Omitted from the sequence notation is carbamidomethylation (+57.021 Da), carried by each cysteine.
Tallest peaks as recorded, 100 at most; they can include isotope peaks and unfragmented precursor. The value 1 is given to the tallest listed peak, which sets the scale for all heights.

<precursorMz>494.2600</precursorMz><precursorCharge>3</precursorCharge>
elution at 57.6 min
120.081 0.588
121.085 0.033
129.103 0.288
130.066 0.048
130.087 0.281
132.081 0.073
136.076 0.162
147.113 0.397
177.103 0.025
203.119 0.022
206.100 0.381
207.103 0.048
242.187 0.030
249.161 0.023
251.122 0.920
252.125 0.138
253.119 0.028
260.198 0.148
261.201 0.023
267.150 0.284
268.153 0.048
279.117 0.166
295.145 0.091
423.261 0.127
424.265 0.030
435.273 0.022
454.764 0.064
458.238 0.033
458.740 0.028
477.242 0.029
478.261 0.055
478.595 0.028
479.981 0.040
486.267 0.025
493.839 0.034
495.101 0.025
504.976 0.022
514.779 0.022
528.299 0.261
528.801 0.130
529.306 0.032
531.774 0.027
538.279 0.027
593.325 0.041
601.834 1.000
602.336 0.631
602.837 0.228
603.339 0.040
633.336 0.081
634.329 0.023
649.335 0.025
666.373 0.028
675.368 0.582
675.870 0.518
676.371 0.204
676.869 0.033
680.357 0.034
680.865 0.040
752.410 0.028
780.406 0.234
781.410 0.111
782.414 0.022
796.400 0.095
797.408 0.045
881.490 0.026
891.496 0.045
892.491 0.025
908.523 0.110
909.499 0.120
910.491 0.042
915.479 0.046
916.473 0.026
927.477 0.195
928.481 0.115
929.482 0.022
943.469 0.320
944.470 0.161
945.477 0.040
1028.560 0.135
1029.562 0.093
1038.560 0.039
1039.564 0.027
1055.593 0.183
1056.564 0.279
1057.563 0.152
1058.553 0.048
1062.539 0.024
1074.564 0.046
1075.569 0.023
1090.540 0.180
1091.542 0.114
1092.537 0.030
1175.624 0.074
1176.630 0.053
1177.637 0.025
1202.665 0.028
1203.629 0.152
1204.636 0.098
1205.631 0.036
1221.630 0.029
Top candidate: MFFFSRLEYLK
Conf.: very strong
Modified residues: none; Theoretical neutral mass: 1479.7584 Da; Backbone bonds with an ion: 7 of 10; Protein: rRNA methyltransferase 3, mitochondrial (MRM3, Q9HC36); Position in protein: 143-153; Neutral mass: 1479.758 Da; Order not shown by the fragments: S5-E8
What each peak is: 120.081 is immonium F, 121.085 is immonium F isotope, 129.103 is y1-H2O, 130.087 is y1-NH3, 136.076 is immonium Y, 147.113 is y1, 242.187 is y2-H2O, 251.122 is a2, 252.125 is a2 isotope, 260.198 is y2, 261.201 is y2 isotope, 267.150 is int(FF-CO), 268.153 is int(FF-CO) isotope, 279.117 is b2, 295.145 is int(FF), 423.261 is y3, 424.265 is y3 isotope, 454.764 is y7++, 486.267 is int(SRLE), 528.299 is y8++, 528.801 is y8++ isotope, 529.306 is y8++ 2nd isotope, 538.279 is int(FFSR), 593.325 is y9-NH3++, 601.834 is y9++, 602.336 is y9++ isotope, 602.837 is y9++ 2nd isotope, 603.339 is y9++ 3rd isotope, 675.368 is y10++, 675.870 is y10++ isotope, 676.371 is y10++ 2nd isotope, 676.869 is y10++ 3rd isotope, 891.496 is y7-NH3, 908.523 is y7, 1038.560 is y8-NH3, 1039.564 is y8-NH3 isotope, 1055.593 is y8, 1202.665 is y9

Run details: Source species: Homo sapiens. The peptides come from proteins digested with trypsin. Which fragmentation method? HCD.